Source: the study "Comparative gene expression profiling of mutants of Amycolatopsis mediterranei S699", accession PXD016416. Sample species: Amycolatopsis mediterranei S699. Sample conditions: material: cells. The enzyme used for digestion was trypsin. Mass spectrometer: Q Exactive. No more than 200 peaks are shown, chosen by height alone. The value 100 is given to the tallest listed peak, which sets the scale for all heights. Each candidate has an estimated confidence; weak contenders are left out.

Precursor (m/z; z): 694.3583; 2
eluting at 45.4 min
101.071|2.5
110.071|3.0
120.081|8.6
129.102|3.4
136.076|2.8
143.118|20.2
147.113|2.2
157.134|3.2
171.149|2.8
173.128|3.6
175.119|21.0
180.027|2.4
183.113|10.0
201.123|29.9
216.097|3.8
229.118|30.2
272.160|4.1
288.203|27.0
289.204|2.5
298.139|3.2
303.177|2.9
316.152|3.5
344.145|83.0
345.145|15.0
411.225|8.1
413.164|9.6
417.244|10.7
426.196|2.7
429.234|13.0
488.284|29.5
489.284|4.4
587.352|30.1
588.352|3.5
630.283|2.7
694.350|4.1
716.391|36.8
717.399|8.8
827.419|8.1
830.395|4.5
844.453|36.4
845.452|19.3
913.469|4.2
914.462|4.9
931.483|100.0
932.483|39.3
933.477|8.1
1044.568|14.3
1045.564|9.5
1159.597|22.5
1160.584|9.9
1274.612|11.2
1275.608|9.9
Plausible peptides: {"LDDLSQEVAELR": "99%"}
PTMs: none
Formula: C58H98N16O23
Calculated monoisotopic mass: 1386.6991 Da
Backbone bonds with an ion: 11 of 11
Protein match: Uncharacterized protein (RAM_05330, A0A9R0NRX6)
Position in protein: 41-52
Species: Amycolatopsis mediterranei
Measured neutral mass: 1386.702 Da
Explained peaks: 101.071 -> imm. Q, 175.119 -> y1, 201.123 -> a2, 216.097 -> int SQ, 229.118 -> b2, 288.203 -> y2, 289.204 -> y2 iso1, 316.152 -> a3, 344.145 -> b3, 345.145 -> b3 iso1, 417.244 -> y3, 488.284 -> y4, 489.284 -> y4 iso1, 587.352 -> y5, 588.352 -> y5 iso1, 716.391 -> y6, 717.399 -> y6 iso1, 827.419 -> y7-NH3, 844.453 -> y7, 845.452 -> y7 iso1, 913.469 -> y8-H2O, 914.462 -> y8-NH3, 931.483 -> y8, 932.483 -> y8 iso1, 1044.568 -> y9, 1045.564 -> y9 iso1, 1159.597 -> y10, 1274.612 -> y11, 1275.608 -> y11 iso1